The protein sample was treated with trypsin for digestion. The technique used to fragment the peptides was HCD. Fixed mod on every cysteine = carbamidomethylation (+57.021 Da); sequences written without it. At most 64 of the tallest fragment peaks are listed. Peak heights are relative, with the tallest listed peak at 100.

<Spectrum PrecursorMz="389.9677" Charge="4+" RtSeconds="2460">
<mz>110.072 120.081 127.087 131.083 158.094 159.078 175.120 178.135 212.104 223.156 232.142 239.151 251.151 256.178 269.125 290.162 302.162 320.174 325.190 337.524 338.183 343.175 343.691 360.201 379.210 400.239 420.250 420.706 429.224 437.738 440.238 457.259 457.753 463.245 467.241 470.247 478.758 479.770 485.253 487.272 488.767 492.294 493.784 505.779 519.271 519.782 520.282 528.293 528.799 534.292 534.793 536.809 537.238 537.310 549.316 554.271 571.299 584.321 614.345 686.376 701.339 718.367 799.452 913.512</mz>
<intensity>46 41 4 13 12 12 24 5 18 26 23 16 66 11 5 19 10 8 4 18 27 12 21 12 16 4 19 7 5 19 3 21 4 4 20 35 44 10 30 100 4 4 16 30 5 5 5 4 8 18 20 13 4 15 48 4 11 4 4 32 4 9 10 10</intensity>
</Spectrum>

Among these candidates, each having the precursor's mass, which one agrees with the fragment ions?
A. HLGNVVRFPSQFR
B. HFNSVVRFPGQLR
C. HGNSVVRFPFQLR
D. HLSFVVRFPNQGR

Chosen: D (HLSFVVRFPNQGR).

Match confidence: very strong, 99%
Peak labels: 487.272: y8++; 251.151: b2; 110.072: immonium H; 478.758: y8-NH3++; 120.081: immonium F; 485.253: b4; 338.183: b3; 223.156: a2; 175.120: y1; 232.142: y2; 457.259: a4; 467.241: b4-H2O; 437.738: y7++; 420.250: b7++; 212.104: internal PN; 493.784: b8++; 537.310: y9++ isotope; 536.809: y9++; 158.094: y1-NH3; 360.201: y3; 343.175: y3-NH3; 256.178: internal VR; 571.299: y5; 718.367: y6; 320.174: b3-H2O; 429.224: y7-NH3++; 584.321: b5; 528.293: y9-NH3++; 701.339: y6-NH3; 554.271: y5-NH3